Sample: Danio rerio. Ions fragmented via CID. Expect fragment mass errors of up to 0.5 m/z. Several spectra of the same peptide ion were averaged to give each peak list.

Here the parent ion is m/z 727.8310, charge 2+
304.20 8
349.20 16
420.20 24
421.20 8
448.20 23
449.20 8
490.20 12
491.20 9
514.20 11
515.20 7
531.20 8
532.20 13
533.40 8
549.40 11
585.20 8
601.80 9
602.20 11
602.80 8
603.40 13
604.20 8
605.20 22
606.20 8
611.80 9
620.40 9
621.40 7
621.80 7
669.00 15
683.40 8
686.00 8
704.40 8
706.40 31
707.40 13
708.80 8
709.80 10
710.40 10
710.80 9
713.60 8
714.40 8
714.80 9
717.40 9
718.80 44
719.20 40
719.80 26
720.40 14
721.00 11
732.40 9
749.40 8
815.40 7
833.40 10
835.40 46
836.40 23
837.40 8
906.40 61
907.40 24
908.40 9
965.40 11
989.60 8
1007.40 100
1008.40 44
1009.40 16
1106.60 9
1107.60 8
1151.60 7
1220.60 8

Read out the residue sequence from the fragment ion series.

Converting the precursor at m/z 727.8310 (2+) to neutral mass gives 1453.647 Da.

Start at 19.018 (water plus a proton) and follow the y series from the C-terminus:
y2 304.20: +285.18 = maybe E + R, or V + W; order not shown
y3 490.20: +186.00 = W
y4 605.20: +115.00 = D
y5 706.40: +101.20 = T
y6 835.40: +129.00 = E
y7 906.40: +71.00 = A
y8 1007.40: +101.00 = T
y9 1106.60: +99.20 = V
y10 1220.60: +114.00 = N
Subtract the last y ion from the whole peptide (MH+): 234.05 = a gap that this step does not resolve

b series, read from the N-terminus, starting from a proton (1.007):
b? 349.20: +348.19 = a gap that this step does not resolve
b? 448.20: +99.00 = V
b? 549.40: +101.20 = T
b? 620.40: +71.00 = A
b? 749.40: +129.00 = E
b? 965.40: +216.00 = maybe C + L/I, or D + T, or E + S; order not shown
b? 1151.60: +186.20 = W
The whole peptide (MH+ - H2O) lies 285.04 above the last b ion, matching maybe E + R, or V + W; order not shown

Sequence with mass gaps: [234.05]NVTAETDW[285.18].

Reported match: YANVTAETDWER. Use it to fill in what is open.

YA weighs 234.100, for the gap of 234.05.
ER weighs 285.144, for the gap of 285.18.
The whole peptide comes to 1453.647 Da, against 1453.647 measured.

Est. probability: 99%
Peaks accounted for: 304.20 y2 | 490.20 y3 | 605.20 y4 | 706.40 y5 | 835.40 y6 | 906.40 y7 | 1007.40 y8 | 1106.60 y9 | 1220.60 y10 | 349.20 b3 | 448.20 b4 | 549.40 b5 | 620.40 b6 | 749.40 b7 | 965.40 b9 | 1151.60 b10 | 531.20 b5-H2O | 532.20 b5-NH3 | 732.40 b7-NH3 | 833.40 b8-NH3 | 420.20 a4 | 718.80 p-H2O++ | 449.20 b4 iso1 | 606.20 y4 iso1 | 707.40 y5 iso1 | 836.40 y6 iso1 | 907.40 y7 iso1 | 1008.40 y8 iso1 | 1107.60 y9 iso1